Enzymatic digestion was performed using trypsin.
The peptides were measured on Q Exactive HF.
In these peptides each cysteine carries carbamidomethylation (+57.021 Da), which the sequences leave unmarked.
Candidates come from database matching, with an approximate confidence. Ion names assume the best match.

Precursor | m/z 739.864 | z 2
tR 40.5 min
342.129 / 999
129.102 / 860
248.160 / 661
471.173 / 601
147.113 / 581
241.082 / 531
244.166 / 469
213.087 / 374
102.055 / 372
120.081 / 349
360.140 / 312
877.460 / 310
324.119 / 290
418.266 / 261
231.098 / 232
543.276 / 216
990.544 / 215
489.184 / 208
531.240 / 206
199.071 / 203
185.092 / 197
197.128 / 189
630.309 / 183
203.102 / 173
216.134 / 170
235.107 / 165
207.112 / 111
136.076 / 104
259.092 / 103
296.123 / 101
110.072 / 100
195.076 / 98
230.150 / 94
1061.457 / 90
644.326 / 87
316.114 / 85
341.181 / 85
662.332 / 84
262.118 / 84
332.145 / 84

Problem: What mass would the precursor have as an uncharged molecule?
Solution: By the relation M = (m/z − 1.00728) × 2, M is 1477.713 Da.

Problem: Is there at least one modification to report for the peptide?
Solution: Yes. The peptide carries the following: acetylation on the N-terminus.

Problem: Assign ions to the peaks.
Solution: a1 (102.055), y1-H2O (129.102), y1 (147.113), int(SK) (216.134), y2-H2O (230.150), a2 (231.098), b2-H2O (241.082), y2 (248.160), b2 (259.092), int(EDA) (316.114), a3 (332.145), b3-H2O (342.129), b3 (360.140), y4 (418.266), b4-H2O (471.173), b4 (489.184), b9++ (531.240), y6-H2O (644.326), y6 (662.332), y8 (877.460), y9 (990.544), b9 (1061.457)

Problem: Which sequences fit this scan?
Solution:
1. (ac)-SETELSKEDAVTK (0.99)

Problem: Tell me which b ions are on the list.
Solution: b2, b3, b4 and b9.

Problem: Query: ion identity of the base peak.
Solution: m/z 342.129 is assigned as b3-H2O, that is, the first 3 residues (SET), charge 1+ after loss of water.